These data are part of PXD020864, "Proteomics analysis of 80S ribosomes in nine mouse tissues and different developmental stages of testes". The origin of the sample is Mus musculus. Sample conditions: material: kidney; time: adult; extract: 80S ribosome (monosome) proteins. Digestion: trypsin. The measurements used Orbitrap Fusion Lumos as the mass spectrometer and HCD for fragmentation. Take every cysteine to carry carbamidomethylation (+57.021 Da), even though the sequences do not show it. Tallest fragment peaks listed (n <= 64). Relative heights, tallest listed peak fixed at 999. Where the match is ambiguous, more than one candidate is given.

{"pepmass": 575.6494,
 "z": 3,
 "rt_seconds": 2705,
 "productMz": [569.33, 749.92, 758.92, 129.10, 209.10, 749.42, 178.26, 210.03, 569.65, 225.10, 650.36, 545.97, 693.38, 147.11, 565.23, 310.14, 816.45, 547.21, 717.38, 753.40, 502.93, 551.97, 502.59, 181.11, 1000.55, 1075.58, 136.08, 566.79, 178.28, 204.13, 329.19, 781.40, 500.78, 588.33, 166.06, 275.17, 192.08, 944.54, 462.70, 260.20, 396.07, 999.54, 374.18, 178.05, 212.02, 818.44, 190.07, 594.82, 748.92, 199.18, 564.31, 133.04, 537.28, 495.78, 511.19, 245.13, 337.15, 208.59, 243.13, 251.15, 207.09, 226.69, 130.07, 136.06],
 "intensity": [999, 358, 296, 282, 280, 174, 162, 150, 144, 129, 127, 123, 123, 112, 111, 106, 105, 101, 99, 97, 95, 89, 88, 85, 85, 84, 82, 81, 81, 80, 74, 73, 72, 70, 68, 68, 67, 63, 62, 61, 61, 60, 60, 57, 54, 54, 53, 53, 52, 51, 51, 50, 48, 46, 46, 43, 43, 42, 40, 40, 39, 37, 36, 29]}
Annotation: 749.92 [y14-H2O(2+)], 758.92 [y14(2+)], 129.10 [y1-H2O], 209.10 [b2], 569.65 [p-H2O(3+)], 650.36 [b6], 147.11 [y1], 816.45 [y8], 717.38 [y7], 551.97 [y15(3+)], 181.11 [a2], 1075.58 [y10], 204.13 [y2], 781.40 [b7], 588.33 [y6], 275.17 [y3], 944.54 [y9], 818.44 [y15-H2O(2+)], 537.28 [b5], 495.78 [b9-H2O(2+)]
Match: AHSIQIMKVEEIAAGK
Chance of being right: 0.99
Modifications: none
Formula: C75H129N21O23S
Theoretical neutral mass: 1723.9291 Da
Explained intensity: 38%
Backbone bonds with an ion: 11 of 15
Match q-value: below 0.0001
Protein match: Large ribosomal subunit protein eL20 (Rpl18a, P62717)
Precursor neutral mass: 1723.926 Da
Order not shown by the fragments: S3-Q5, E11-A13